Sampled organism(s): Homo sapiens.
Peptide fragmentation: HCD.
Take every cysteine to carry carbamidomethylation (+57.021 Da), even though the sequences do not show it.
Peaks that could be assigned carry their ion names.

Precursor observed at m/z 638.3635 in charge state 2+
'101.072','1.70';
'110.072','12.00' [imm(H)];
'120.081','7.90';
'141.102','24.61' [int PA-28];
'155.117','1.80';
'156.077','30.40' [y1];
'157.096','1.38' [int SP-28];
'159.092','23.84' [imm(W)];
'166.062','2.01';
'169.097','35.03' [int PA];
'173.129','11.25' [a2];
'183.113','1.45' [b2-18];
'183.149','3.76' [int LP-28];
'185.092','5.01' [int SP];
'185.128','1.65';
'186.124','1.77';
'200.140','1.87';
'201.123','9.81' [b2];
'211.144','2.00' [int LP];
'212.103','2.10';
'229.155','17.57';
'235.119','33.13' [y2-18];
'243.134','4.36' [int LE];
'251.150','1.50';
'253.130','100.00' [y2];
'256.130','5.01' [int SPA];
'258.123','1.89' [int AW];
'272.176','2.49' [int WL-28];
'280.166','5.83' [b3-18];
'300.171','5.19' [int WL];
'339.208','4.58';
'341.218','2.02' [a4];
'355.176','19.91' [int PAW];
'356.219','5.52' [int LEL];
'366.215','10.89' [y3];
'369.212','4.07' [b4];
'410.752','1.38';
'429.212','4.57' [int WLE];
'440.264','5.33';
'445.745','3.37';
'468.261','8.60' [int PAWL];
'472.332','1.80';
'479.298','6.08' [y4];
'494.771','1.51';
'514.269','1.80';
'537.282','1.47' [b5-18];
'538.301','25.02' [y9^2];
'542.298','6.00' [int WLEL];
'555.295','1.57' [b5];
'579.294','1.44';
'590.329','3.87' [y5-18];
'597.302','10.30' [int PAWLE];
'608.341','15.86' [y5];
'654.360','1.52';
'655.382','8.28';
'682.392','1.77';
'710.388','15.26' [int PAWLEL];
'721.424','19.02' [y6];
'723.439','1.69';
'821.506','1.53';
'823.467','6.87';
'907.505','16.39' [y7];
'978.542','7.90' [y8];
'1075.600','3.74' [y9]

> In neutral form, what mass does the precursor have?
The m/z less the proton mass (1.00728), all multiplied by 2, is 1274.712 Da.

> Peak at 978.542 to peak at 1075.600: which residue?
They sit 97.058 apart, and that matches proline (P) (residue mass 97.053).

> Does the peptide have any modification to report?
No modifications to list.

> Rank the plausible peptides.
LSPAWLELLPH
How sure: 99%
Competing matches: n/a

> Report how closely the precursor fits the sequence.
The computed m/z is 638.3584; the error is therefore +7.9 ppm.

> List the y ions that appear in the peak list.
y1, y2, y3, y4, y5, y6, y7, y8 and y9.